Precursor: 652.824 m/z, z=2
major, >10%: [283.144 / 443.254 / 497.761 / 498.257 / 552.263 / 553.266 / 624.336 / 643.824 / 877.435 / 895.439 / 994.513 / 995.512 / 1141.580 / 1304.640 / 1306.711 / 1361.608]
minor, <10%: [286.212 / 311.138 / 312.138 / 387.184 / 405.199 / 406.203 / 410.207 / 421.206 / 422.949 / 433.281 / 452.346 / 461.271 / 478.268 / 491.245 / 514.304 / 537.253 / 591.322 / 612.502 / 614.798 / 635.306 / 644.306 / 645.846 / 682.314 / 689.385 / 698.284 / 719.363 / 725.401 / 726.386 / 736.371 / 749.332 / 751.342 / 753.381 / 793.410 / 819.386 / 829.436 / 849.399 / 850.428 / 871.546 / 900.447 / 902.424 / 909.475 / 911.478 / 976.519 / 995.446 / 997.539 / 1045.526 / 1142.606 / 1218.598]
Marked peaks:
| m/z | ion |
|---|---|
| 283.144 | a2 |
| 311.138 | b2 |
| 387.184 | y3-H2O |
| 405.199 | y3 |
| 410.207 | b3 |
| 497.761 | y7(2+) |
| 552.263 | y4 |
| 624.336 | b4 |
| 643.824 | p-H2O(2+) |
| 644.306 | p-NH3(2+) |
| 753.381 | b5 |
| 877.435 | y6-H2O |
| 895.439 | y6 |
| 900.447 | b6 |
| 994.513 | y7 |
| 1141.580 | y8 |
| 1304.640 | p |
Suggested sequence: YFVK[hydroxyisobutyryl]EFEEK 90%
Mods: hydroxyisobutyrylation on K4; Elemental formula: C63H89N11O19; Explained intensity: 56%; Bonds covered: 6 of 8; Observed mass: 1303.633 Da; Residues the ladder does not order: E7-K9

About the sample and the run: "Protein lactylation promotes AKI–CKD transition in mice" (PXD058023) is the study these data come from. The sample derives from Mus musculus. Sample conditions: material: kidney. Protein cleavage by trypsin. Which instrument? timsTOF Pro. These are deconvoluted peaks, so an ion of higher charge, the precursor included, can appear at its 1+ m/z.